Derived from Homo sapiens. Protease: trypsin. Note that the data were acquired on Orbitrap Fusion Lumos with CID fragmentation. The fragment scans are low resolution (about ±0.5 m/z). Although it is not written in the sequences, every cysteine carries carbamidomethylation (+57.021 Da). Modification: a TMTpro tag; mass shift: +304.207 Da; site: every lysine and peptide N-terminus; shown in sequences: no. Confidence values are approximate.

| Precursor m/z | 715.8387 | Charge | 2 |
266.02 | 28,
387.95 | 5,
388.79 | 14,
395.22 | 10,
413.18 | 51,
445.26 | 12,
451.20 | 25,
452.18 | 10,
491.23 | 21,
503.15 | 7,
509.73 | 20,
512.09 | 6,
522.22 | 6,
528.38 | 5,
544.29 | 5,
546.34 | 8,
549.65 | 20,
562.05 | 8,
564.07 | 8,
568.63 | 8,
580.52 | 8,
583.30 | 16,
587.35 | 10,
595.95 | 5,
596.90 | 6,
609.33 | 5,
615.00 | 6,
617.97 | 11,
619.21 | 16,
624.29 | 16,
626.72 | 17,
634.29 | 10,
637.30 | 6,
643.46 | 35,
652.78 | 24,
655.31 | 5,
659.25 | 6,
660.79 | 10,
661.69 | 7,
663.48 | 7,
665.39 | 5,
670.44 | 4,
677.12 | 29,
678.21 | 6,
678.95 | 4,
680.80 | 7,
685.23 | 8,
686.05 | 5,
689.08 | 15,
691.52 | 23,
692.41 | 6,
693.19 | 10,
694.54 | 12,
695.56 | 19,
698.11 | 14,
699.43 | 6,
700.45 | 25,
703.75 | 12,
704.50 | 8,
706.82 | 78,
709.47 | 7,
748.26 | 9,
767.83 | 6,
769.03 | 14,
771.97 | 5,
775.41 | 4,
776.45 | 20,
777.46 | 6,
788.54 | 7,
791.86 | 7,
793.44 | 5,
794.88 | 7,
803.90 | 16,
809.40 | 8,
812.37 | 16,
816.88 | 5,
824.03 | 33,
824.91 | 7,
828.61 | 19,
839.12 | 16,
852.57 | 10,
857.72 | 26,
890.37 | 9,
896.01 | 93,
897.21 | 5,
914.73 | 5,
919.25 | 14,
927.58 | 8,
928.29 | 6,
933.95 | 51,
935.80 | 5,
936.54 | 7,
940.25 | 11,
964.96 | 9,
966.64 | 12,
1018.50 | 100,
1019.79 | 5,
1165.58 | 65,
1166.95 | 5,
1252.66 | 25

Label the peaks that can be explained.
266.02 (y2); 413.18 (y3); 812.37 (y7); 940.25 (y8); 491.23 (b1); 619.21 (b2); 748.26 (b3); 1018.50 (b6); 1165.58 (b7); 1252.66 (b8); 706.82 (p-H2O^2)

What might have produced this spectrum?
WQEGNVFSC (confidence 0.99)

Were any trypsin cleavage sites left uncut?
None.